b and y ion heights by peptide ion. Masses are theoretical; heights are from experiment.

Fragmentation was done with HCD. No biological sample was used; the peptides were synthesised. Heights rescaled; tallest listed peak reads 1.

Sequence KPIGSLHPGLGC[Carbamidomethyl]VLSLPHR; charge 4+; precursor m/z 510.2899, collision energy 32
<peaks>
156.593; I=0.005 "y(2)++",
175.119; I=0.099 "y(1)",
205.119; I=0.102 "y(3)++",
226.155; I=0.020 "b(2)",
242.150; I=0.005 "b(5)++",
261.661; I=0.015 "y(4)++",
305.177; I=0.014 "y(5)++",
312.178; I=0.038 "y(2)",
339.239; I=0.008 "b(3)",
361.719; I=0.020 "y(6)++",
367.221; I=0.025 "b(7)++",
406.553; I=0.007 "b(12)+++",
409.231; I=0.611 "y(3)",
435.908; I=0.006 "y(12)+++",
444.259; I=0.026 "b(9)++",
483.293; I=0.004 "b(5)",
500.801; I=0.055 "b(10)++",
506.282; I=0.023 "b(15)+++",
519.779; I=0.004 "y(9)++",
522.315; I=0.107 "y(4)",
529.311; I=0.139 "b(11)++",
543.976; I=0.008 "b(16)+++",
567.307; I=0.007 "y(16)+++",
576.321; I=0.004 "y(10)++",
576.327; I=0.004 "b(17)+++",
596.377; I=0.032 "b(6)",
609.327; I=1.000 "b(12)++",
609.347; I=1.000 "y(5)",
637.352; I=0.019 "y(18)+++",
653.358; I=0.050 "y(12)++",
658.861; I=0.293 "b(13)++",
715.403; I=0.076 "b(14)++",
721.888; I=0.004 "y(13)++",
722.431; I=0.150 "y(6)",
733.436; I=0.117 "b(7)",
758.919; I=0.061 "b(15)++",
815.461; I=0.028 "b(16)++",
821.499; I=0.012 "y(7)",
850.457; I=0.019 "y(16)++",
906.999; I=0.005 "y(17)++",
981.530; I=0.005 "y(8)",
1000.594; I=0.004 "b(10)",
1038.551; I=0.007 "y(9)",
1057.615; I=0.005 "b(11)",
1217.646; I=0.003 "b(12)",
1305.710; I=0.007 "y(12)"
</peaks>

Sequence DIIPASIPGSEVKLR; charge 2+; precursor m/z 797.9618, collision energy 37
<peaks>
175.119; I=0.068 "y(1)",
229.118; I=0.278 "b(2)",
288.203; I=0.015 "y(2)",
342.202; I=0.034 "b(3)",
394.735; I=0.004 "y(7)++",
416.298; I=0.021 "y(3)",
439.255; I=0.011 "b(4)",
443.261; I=0.103 "y(8)++",
499.803; I=0.006 "y(9)++",
510.292; I=0.002 "b(5)",
515.366; I=0.054 "y(4)",
543.319; I=0.003 "y(10)++",
578.838; I=0.003 "y(11)++",
597.324; I=0.012 "b(6)",
627.364; I=0.029 "y(12)++",
644.409; I=0.011 "y(5)",
683.906; I=0.003 "y(13)++",
731.441; I=0.015 "y(6)",
788.462; I=0.051 "y(7)",
807.461; I=0.003 "b(8)",
885.515; I=1.000 "y(8)",
998.599; I=0.056 "y(9)",
1085.631; I=0.108 "y(10)",
1156.668; I=0.059 "y(11)",
1253.721; I=0.338 "y(12)"
</peaks>

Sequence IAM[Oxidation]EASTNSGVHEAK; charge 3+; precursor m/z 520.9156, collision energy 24
<peaks>
147.113; I=0.030 "y(1)",
185.128; I=0.318 "b(2)",
218.150; I=0.090 "y(2)",
242.629; I=0.014 "y(4)++",
292.164; I=0.007 "y(5)++",
320.674; I=0.013 "y(6)++",
332.164; I=0.132 "b(3)",
347.193; I=0.039 "y(3)",
364.190; I=0.036 "y(7)++",
421.212; I=0.043 "y(8)++",
461.206; I=0.063 "b(4)",
471.736; I=0.063 "y(9)++",
484.251; I=0.109 "y(4)",
515.252; I=0.352 "y(10)++",
532.244; I=0.059 "b(5)",
550.770; I=0.262 "y(11)++",
583.320; I=0.026 "y(5)",
607.777; I=0.013 "b(12)++",
615.291; I=0.443 "y(12)++",
619.276; I=0.020 "b(6)",
640.341; I=0.091 "y(6)",
672.298; I=0.034 "b(13)++",
688.809; I=1.000 "y(13)++",
707.817; I=0.007 "b(14)++",
720.323; I=0.010 "b(7)",
724.328; I=0.785 "y(14)++",
727.373; I=0.104 "y(7)",
834.366; I=0.012 "b(8)",
841.416; I=0.057 "y(8)",
942.464; I=0.039 "y(9)",
978.420; I=0.010 "b(10)",
1029.496; I=0.063 "y(10)",
1100.533; I=0.040 "y(11)",
1229.576; I=0.020 "y(12)"
</peaks>

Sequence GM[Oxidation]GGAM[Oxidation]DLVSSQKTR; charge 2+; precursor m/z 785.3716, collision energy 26
<peaks>
175.119; I=0.213 "y(1)",
390.144; I=0.203 "b(5)",
590.803; I=0.124 "y(10)++",
619.352; I=0.177 "y(5)",
626.322; I=0.141 "y(11)++",
652.207; I=0.194 "b(7)",
654.832; I=0.344 "y(12)++",
683.343; I=0.845 "y(13)++",
706.384; I=1.000 "y(6)",
765.291; I=0.161 "b(8)",
805.453; I=0.645 "y(7)",
864.359; I=0.252 "b(9)",
918.537; I=0.252 "y(8)",
1033.564; I=0.362 "y(9)",
1180.599; I=0.136 "y(10)",
1365.679; I=0.211 "y(13)"
</peaks>

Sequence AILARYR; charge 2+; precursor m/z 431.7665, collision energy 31
<peaks>
175.119; I=0.896 "y(1)",
185.128; I=1.000 "b(2)",
283.164; I=0.094 "y(4)++",
298.213; I=0.185 "b(3)",
338.182; I=0.251 "y(2)",
339.706; I=0.617 "y(5)++",
369.250; I=0.024 "b(4)",
396.248; I=0.488 "y(6)++",
494.283; I=0.099 "y(3)",
525.351; I=0.307 "b(5)",
565.320; I=0.283 "y(4)",
678.405; I=0.648 "y(5)",
688.414; I=0.148 "b(6)",
791.489; I=0.036 "y(6)"
</peaks>

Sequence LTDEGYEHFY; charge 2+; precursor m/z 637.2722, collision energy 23
<peaks>
182.081; I=0.044 "y(1)",
215.139; I=0.458 "b(2)",
329.150; I=0.052 "y(2)",
330.166; I=0.093 "b(3)",
459.209; I=0.116 "b(4)",
466.208; I=0.077 "y(3)",
472.693; I=0.015 "y(7)++",
473.201; I=0.017 "b(8)++",
516.230; I=0.024 "b(5)",
530.206; I=0.077 "y(8)++",
546.735; I=0.076 "b(9)++",
580.730; I=0.116 "y(9)++",
595.251; I=0.086 "y(4)",
679.293; I=0.017 "b(6)",
758.314; I=0.082 "y(5)",
808.336; I=0.016 "b(7)",
815.336; I=0.366 "y(6)",
944.378; I=0.186 "y(7)",
945.395; I=0.095 "b(8)",
1059.405; I=1.000 "y(8)",
1092.463; I=0.042 "b(9)",
1160.453; I=0.382 "y(9)"
</peaks>

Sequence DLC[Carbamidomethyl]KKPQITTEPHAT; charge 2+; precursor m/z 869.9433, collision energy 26
<peaks>
229.118; I=0.005 "b(2)",
328.162; I=0.013 "y(3)",
389.149; I=0.043 "b(3)",
425.214; I=0.126 "y(4)",
517.244; I=0.011 "b(4)",
554.257; I=0.008 "y(5)",
611.825; I=0.004 "y(11)++",
645.339; I=0.108 "b(5)",
655.305; I=0.012 "y(6)",
657.840; I=0.005 "b(11)++",
675.872; I=0.014 "y(12)++",
706.366; I=0.006 "b(12)++",
742.392; I=0.004 "b(6)",
755.888; I=0.036 "y(13)++",
756.352; I=0.037 "y(7)",
774.896; I=0.107 "b(13)++",
810.414; I=0.162 "b(14)++",
812.430; I=0.047 "y(14)++",
869.436; I=0.200 "y(8)",
870.450; I=1.000 "b(7)",
983.534; I=0.025 "b(8)",
997.495; I=0.004 "y(9)",
1084.582; I=0.006 "b(9)",
1094.548; I=0.137 "y(10)",
1185.630; I=0.007 "b(10)",
1222.643; I=0.025 "y(11)",
1314.672; I=0.058 "b(11)"
</peaks>